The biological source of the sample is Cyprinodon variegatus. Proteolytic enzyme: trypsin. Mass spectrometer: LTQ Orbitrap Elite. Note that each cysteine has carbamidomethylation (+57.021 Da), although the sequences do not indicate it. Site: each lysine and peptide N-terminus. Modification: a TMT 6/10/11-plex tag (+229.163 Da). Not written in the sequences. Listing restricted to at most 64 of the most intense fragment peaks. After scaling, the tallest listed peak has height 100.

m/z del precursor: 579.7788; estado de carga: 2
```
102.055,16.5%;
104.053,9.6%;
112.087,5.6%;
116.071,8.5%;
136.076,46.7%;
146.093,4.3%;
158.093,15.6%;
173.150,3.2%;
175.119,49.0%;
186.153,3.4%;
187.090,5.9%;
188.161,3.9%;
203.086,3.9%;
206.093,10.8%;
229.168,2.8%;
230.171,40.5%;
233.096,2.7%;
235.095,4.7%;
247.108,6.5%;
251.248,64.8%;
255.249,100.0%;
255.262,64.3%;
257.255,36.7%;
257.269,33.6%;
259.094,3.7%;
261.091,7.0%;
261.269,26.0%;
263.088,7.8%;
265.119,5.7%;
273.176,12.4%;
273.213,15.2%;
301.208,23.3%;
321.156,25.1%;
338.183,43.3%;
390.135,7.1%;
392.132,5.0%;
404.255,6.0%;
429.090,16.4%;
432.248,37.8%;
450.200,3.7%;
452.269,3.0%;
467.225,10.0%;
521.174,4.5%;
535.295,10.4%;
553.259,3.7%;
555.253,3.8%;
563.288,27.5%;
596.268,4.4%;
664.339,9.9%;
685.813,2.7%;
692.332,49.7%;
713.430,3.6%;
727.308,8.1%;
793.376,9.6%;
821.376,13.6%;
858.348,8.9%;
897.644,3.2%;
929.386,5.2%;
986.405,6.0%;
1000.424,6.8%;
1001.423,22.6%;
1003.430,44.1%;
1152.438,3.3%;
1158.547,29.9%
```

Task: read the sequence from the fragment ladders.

The neutral mass is 1157.543 Da for the 2+ precursor at m/z 579.7788.

The y ladder begins at 19.018 (water plus a proton) and is read from the C-terminus:
y1 175.119: +156.101 = R
y2 338.183: +163.064 = Y
y3 467.225: +129.042 = E
y4 596.268: +129.043 = E
y5 727.308: +131.040 = M
y6 858.348: +131.040 = M
MH+ minus the last y ion: 300.20 = A with the terminal +229.16

b-ion series, N-terminus onward, starting at 1.007 (a proton):
b1 301.208: +300.201 = A with the terminal +229.16
b2 432.248: +131.040 = M
b3 563.288: +131.040 = M
b4 692.332: +129.044 = E
b5 821.376: +129.044 = E
Subtracting water and the last b ion from MH+: 319.16 = a mass that would fit R + Y

The match is the peptide AMMEEYR. Its calculated mass is 1157.541 Da.

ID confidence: very high, 99%
Interpreted peaks: 175.119: y1 | 338.183: y2 | 467.225: y3 | 596.268: y4 | 727.308: y5 | 858.348: y6 | 301.208: b1 | 432.248: b2 | 563.288: b3 | 692.332: b4 | 821.376: b5 | 158.093: y1-NH3 | 321.156: y2-NH3 | 450.200: y3-NH3 | 273.213: a1 | 404.255: a2 | 535.295: a3 | 664.339: a4 | 793.376: a5 | 1158.547: parent | 390.135: int MEE | 392.132: int MME | 521.174: int MMEE | 102.055: imm(E) | 104.053: imm(M) | 112.087: imm(R-NH3) | 136.076: imm(Y) | 230.171: cleaved tag